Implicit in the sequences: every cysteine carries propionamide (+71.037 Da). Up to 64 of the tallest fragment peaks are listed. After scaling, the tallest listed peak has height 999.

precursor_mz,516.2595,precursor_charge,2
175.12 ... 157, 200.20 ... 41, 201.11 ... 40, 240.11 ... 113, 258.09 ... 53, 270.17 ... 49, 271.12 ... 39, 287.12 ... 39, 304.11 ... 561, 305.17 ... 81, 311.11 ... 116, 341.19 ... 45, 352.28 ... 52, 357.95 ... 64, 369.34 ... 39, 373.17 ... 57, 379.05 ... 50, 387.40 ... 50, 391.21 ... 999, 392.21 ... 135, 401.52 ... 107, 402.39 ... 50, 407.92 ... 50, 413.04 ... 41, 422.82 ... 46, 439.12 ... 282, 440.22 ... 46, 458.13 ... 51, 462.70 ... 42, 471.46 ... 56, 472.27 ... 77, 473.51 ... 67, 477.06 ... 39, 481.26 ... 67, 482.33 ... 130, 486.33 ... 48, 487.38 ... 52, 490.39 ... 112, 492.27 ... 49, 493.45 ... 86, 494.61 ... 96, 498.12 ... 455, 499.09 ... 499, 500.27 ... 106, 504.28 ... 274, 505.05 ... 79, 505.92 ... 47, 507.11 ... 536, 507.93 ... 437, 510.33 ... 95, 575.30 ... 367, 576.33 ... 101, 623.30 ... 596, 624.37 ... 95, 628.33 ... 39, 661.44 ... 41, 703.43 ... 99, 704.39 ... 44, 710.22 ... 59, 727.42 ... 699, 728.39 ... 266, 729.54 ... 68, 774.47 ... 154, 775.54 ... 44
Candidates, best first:
- EQAQAISER (confident)
Theoretical neutral mass: 1030.5043 Da
Mass error: +0.1 ppm
Matched intensity: 55%
Cleavages seen: 7 of 8
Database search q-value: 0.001
Assigned peaks:
mz,ion
175.12,y(1)
240.11,b(2)-H2O
258.09,b(2)
287.12,y(2)-NH3
304.11,y(2)
311.11,b(3)-H2O
373.17,y(3)-H2O
391.21,y(3)
392.21,y(3) 13C
439.12,b(4)-H2O
486.33,y(4)-H2O
504.28,y(4)
507.11,precursor-H2O++
510.33,b(5)-H2O
575.30,y(5)
576.33,y(5) 13C
623.30,b(6)-H2O
624.37,b(6)-H2O 13C
703.43,y(6)
704.39,y(6) 13C
728.39,b(7)
729.54,b(7) 13C
774.47,y(7)
775.54,y(7) 13C

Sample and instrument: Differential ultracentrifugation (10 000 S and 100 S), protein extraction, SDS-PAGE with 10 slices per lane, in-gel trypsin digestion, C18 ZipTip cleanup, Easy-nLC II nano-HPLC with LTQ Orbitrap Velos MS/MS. Proteolytic enzyme: trypsin. Instrument: LTQ Orbitrap Velos; fragmentation: CID. The fragment scans are low resolution (about ±0.5 m/z).